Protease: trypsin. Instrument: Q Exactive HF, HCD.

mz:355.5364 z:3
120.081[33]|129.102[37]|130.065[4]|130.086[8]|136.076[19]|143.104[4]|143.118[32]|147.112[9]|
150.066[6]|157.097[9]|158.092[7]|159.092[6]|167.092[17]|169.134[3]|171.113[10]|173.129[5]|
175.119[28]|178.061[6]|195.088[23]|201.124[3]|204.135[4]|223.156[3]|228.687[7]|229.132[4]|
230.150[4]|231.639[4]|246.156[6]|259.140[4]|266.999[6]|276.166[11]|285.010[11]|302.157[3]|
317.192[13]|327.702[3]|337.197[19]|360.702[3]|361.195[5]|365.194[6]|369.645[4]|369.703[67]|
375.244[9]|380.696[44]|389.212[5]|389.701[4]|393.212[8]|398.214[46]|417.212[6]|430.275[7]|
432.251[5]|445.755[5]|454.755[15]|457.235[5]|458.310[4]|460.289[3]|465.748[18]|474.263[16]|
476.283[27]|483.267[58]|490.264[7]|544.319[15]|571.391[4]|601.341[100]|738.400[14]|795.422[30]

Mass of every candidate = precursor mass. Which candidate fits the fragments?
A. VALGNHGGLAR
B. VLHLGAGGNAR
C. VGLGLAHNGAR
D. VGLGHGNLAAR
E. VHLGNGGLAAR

The peptide is VGLGHGNLAAR (D). Matched b and y ions stand at 4 for A, 4 for B, 10 for C, 13 for D and 6 for E.

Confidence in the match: very high, 99%
Annotation: 129.10 a2 | 143.12 int GL-CO | 157.10 b2 | 158.09 y1-NH3 | 167.09 int GH-CO | 171.11 int GL | 175.12 y1 | 195.09 int GH | 229.13 y2-NH3 | 246.16 y2 | 317.19 y3 | 365.19 int GLGH | 369.70 y7(2+) | 389.70 y8-NH3(2+) | 398.21 y8(2+) | 430.28 y4 | 454.76 y9(2+) | 483.27 y10(2+) | 544.32 y5 | 601.34 y6 | 738.40 y7 | 795.42 y8